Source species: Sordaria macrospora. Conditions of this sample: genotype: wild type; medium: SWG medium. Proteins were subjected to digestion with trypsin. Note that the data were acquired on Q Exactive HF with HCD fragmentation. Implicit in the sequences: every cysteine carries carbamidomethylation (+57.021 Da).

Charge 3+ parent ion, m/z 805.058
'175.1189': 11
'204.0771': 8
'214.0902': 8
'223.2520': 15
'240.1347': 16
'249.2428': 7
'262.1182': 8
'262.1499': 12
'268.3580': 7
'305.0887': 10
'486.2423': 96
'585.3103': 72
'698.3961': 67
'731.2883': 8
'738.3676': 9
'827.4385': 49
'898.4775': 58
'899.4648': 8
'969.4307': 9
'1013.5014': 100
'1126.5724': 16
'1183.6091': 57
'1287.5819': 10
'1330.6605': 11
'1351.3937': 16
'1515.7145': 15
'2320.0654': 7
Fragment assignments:
ion	m/z
y1 +R	175.12
y2 +S	262.15
y4 +SH	486.24
y5 +V	585.31
y6 +L	698.40
y7 +E	827.44
y8 +A	898.48
y9 +D	1013.50
y10 +L	1126.57
y11 +G	1183.61
y12 +F	1330.66
b6	738.37
b11	1287.58
b2-H2O	240.13
NF internal	262.12
Top candidate: KEIETHCANFGLDAELVSHSR (prob. 99%)
Molecular formula: C102H161N31O35S | Calculated mass: 2412.1492 Da | Bond coverage: 12 of 20 | Protein's organism: Sordaria macrospora | Neutral mass: 2412.152 Da | Residues the ladder does not order: K1-H6, C7-N9, S18-H19